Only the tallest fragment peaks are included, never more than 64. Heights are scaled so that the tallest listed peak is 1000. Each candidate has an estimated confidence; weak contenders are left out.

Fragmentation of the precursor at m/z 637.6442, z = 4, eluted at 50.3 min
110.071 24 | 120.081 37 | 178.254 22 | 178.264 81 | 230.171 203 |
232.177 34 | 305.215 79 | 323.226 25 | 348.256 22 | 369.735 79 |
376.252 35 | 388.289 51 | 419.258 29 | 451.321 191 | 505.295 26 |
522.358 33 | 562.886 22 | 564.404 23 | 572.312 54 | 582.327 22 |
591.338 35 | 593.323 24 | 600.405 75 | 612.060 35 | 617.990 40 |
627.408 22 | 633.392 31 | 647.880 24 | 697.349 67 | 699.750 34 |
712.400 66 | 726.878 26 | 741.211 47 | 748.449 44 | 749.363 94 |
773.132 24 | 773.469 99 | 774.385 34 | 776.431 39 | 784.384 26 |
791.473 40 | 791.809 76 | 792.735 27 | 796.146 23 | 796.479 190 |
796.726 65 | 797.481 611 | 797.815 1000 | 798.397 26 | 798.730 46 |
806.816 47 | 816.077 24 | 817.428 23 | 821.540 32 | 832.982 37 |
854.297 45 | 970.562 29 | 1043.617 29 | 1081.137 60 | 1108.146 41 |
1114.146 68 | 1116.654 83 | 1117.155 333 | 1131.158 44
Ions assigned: 451.32 y(1) +K(+304.21) | 562.89 y(4)++ +QIK(+304.21) | 627.41 y(5)++ +E | 600.41 y(7)+++ +K(+304.21)L | 376.25 b(1) +(+304.21)-A | 505.30 b(2) +E | 749.36 b(4) +ED | 591.34 b(5)++ +K(+304.21) | 647.88 b(6)++ +L | 712.40 b(7)++ +E | 776.43 b(8)++ +Q | 699.75 b(10)+++ +IK(+304.21) | 582.33 b(5)-H2O++ | 348.26 a(1) | 633.39 precursor-NH3++++ | 305.22 cleaved tag
Top hit: (+304.21)-AEEDK(+304.21)LEQIK(+304.21)K(+304.21)
Confidence: confident
Lower-ranked matches: -
Formula: C89[13C]28H199N19[15N]8O33; Monoisotopic mass: 2546.5426 Da; Intensity explained: 16%; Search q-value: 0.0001; From protein: Prolyl 4-hydroxylase subunit alpha-1 (P4ha1, Q60715); Neutral mass: 2546.548 Da

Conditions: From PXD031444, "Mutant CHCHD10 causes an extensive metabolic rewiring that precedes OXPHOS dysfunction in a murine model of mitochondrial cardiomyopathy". This sample is of Mus musculus origin. Sample details: material: heart. Peptides were produced with trypsin as the protease. Measured on Orbitrap Fusion Lumos (HCD).